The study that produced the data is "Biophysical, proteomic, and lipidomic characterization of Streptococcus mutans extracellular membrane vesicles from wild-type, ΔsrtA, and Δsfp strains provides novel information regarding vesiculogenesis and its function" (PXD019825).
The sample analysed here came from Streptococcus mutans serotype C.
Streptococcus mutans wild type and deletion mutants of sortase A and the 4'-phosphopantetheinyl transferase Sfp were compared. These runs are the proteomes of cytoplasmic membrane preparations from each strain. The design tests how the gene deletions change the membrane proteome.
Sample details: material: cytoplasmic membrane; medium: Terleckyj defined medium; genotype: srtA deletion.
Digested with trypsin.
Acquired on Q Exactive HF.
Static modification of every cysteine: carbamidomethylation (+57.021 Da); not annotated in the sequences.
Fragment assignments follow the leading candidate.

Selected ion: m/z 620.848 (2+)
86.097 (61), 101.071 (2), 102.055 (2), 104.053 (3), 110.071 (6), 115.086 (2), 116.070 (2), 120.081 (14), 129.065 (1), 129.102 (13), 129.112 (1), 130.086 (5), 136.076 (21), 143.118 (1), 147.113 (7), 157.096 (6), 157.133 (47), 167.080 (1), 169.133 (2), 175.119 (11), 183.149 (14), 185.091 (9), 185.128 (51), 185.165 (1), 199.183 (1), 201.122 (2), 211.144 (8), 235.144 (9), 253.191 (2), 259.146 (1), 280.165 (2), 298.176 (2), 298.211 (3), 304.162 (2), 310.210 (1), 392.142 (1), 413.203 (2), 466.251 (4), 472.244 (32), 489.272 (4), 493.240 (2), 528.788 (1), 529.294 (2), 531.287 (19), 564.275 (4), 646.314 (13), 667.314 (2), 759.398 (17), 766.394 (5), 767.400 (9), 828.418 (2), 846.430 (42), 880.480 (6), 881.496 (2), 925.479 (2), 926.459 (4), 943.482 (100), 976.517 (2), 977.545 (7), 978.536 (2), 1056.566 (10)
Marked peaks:
  175.12 y1
  304.16 y2
  531.29 y4
  646.31 y5
  759.40 y6
  846.43 y7
  943.48 y8
  472.24 y8 2+
  1056.57 y9
  528.79 y9 2+
  185.13 b2
  298.21 b3
  828.42 y7-H2O
  925.48 y8-H2O
  926.46 y8-NH3
  157.13 a2
  157.10 internal-PS-CO
  167.08 internal-PS-H2O
  183.15 internal-LP-CO
  185.09 internal-PS
  201.12 internal-SL
  211.14 internal-LP
  280.17 internal-LPS-H2O
  298.18 internal-LPS
  413.20 internal-PSLD
  86.10 immonium L/I
  102.06 immonium E
  129.11 immonium R
  529.29 y9 2+ iso1
Call: AILPSLDNLER
Confidence: 99%
Modifications: none; Chemical formula: C54H93N15O18; Monoisotopic mass: 1239.6823 Da; Cleavages seen: 8 of 10; Taxon: Streptococcus mutans; Order not shown by the fragments: A1-I2, N8-L9